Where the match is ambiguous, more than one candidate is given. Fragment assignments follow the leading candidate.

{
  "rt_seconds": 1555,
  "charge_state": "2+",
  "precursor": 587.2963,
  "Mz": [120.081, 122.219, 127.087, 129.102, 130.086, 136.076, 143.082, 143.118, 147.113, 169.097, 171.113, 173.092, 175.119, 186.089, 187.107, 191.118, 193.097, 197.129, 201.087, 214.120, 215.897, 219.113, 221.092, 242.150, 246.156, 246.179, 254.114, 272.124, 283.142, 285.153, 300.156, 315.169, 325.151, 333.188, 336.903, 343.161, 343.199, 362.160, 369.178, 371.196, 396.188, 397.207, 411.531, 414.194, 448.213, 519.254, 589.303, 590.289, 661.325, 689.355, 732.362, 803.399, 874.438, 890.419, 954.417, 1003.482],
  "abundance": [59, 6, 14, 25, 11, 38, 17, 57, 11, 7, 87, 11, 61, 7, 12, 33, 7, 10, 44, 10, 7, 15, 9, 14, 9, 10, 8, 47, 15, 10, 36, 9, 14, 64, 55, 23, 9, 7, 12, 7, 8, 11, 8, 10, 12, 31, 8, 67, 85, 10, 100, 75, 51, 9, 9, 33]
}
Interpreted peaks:
| m/z | ion |
|---|---|
| 143.082 | int. AA |
| 143.118 | a2 |
| 171.113 | b2 |
| 173.092 | int. AE-CO |
| 175.119 | y1 |
| 201.087 | int. AE |
| 214.120 | int. AAA |
| 246.156 | y2 |
| 254.114 | int. AEA-H2O |
| 272.124 | int. AEA |
| 285.153 | int. AAAA |
| 300.156 | b3 |
| 333.188 | y3 |
| 343.161 | int. AEAA |
| 343.199 | a4 |
| 371.196 | b4 |
| 448.213 | y4 |
| 519.254 | y5 |
| 590.289 | y6 |
| 661.325 | y7 |
| 732.362 | y8 |
| 803.399 | y9 |
| 874.438 | y10 |
| 1003.482 | y11 |
Proposed peptides:
#1 VAEAAAAAADSAR, probability 99%
PTMs: none
Chemical formula: C47H80N16O19
Matched intensity: 67%
Bond coverage: 11 of 12
Protein: Adenylate kinase (PTSG_04870, F2U8V4)
Protein positions: 1057-1069
Organism: Salpingoeca rosetta
Measured neutral mass: 1172.578 Da
Residues whose order the peaks leave open: V1-A2

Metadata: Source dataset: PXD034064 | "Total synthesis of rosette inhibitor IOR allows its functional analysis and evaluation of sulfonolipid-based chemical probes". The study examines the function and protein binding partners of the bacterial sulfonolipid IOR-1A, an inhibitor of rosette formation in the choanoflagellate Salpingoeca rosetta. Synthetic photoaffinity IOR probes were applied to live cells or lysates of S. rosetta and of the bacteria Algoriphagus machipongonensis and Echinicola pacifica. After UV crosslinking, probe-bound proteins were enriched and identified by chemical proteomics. Cleavage enzyme: trypsin.